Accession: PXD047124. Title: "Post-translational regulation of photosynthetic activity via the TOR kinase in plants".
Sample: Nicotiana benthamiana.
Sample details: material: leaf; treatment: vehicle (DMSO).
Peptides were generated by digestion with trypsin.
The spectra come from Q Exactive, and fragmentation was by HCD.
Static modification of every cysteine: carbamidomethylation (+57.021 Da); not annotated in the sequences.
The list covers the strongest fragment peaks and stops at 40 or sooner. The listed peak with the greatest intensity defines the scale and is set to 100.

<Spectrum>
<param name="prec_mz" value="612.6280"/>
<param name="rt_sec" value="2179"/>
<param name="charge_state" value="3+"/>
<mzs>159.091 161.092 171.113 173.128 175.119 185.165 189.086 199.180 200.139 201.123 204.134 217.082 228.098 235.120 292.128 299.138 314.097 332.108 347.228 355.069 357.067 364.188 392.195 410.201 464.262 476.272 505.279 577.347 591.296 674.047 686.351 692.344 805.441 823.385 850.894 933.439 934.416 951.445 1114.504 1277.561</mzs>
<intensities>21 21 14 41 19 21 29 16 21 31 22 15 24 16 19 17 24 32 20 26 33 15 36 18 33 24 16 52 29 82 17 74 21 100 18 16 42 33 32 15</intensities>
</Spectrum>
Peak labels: {"a_2": 161.092, "b_2": 189.086, "b_3-H2O": 228.098, "int(DES-H2O)": 314.097, "int(DES)": 332.108, "y_3": 347.228, "int(SLY)": 364.188, "y_4": 476.272, "y_5": 591.296, "y_6": 692.344, "y_7": 823.385, "y_8-H2O": 933.439, "y_8-NH3": 934.416, "y_8": 951.445, "y_9": 1114.504, "y_10": 1277.561}
Hits:
- STGISLYYQMTDESLK (near certain)
Modified residues: none
Molecular formula: C80H126N18O29S
Precursor error: -2.0 ppm
Matched intensity: 46%
Precursor neutral mass: 1834.862 Da
Residues the ladder does not order: S1-T2, G3-L6, S14-K16